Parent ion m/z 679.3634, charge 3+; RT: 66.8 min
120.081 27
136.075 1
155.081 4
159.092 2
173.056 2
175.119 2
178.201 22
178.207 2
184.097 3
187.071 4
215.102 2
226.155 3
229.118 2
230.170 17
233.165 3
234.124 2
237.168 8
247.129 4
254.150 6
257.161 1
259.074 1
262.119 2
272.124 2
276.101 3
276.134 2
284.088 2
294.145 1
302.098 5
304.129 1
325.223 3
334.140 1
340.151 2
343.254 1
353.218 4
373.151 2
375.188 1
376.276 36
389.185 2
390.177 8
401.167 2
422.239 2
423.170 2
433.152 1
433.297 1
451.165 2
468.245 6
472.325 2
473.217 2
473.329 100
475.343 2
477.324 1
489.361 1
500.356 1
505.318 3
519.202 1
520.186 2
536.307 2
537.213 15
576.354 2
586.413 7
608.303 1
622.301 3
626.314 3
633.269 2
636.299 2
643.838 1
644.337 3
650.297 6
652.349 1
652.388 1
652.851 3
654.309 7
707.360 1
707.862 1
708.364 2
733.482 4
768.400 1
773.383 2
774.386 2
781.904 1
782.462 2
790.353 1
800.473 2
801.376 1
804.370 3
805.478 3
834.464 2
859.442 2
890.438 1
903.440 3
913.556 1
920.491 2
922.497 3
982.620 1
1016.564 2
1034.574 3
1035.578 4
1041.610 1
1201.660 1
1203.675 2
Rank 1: NFQM[Oxidation]IPGVVDGEFLPK[TMT6plex] - 0.99
Elemental formula: C91[13C]4H147N20[15N]O26S
Theoretical neutral mass: 2035.0651 Da
Mass error: +1.6 ppm
Share of listed intensity explained: 69%
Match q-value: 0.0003
Source protein: Carboxylic ester hydrolase (Ces2g, E9PV38)
Precursor neutral mass: 2035.068 Da
Order not shown by the fragments: N1-F2, P6-G7, D10-E12
Peak identities: 473.329: y2; 376.276: y1; 120.081: imm. F; 230.170: whole tag; 537.213: b4; 390.177: b3; 237.168: y2++; 586.413: y3; 650.297: b5; 254.150: int(PGV); 468.245: int(PGVVD); 302.098: int(DGE); 353.218: int(PGVV); 155.081: int(PG); 733.482: y4; 187.071: int(GE); 1035.578: y7 13C; 276.101: int(QM[Oxidation]); 903.440: b8; 1034.574: y7; 804.370: b7; 622.301: a5; 234.124: a2; 272.124: int(VDG); 633.269: b5-NH3; 1016.564: y7-H2O; 373.151: b3-NH3; 520.186: b4-NH3; 389.185: int(QM[Oxidation]I); 215.102: int(VD); 401.167: int(VDGE); 173.056: int(DG); 423.170: int(FQM[Oxidation]); 284.088: int(DGE-H2O); 276.134: int(FQ); 262.119: b2; 473.217: b4-CH4SO; 334.140: int(GEF); 519.202: b4-H2O

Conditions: Species of origin: Mus musculus. Sample conditions: run type: fraction series; material: liver; genotype: Hlcs floxed; time: 24 h fasted; tmt mix: eGFP-injected control and iCre-injected Hlcs liver knockout; fraction: 14. The proteins underwent trypsin digestion. For these measurements the instrument was Orbitrap Fusion Lumos and fragmentation was done by HCD.